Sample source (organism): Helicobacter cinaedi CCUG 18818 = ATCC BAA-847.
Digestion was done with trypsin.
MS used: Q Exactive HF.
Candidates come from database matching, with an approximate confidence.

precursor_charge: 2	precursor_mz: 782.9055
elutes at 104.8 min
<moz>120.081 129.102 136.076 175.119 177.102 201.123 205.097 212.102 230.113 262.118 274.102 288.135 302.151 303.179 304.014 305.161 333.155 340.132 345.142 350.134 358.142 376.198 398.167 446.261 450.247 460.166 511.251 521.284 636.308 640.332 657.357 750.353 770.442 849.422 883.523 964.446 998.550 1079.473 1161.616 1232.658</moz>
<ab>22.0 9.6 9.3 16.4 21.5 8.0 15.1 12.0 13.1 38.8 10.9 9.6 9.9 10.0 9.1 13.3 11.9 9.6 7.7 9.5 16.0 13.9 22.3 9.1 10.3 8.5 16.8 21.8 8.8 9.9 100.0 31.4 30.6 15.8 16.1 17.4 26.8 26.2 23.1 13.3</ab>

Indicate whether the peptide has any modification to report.
No modifications to list.

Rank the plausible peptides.
GFGAAYDILPNGEIK (99%)

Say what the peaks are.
{"657.36": "y6", "262.12": "b3", "770.44": "y7", "998.55": "y9", "1161.62": "y10", "398.17": "int PNGE", "120.08": "Imm-F", "177.10": "a2", "511.25": "int PNGEI", "883.52": "y8", "205.10": "b2", "305.16": "a4", "1232.66": "y11", "212.10": "int PN", "333.16": "b4", "640.33": "y6-NH3", "129.10": "y1-H2O", "350.13": "int AYD", "136.08": "Imm-Y", "446.26": "y4"}

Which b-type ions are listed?
b2, b3 and b4.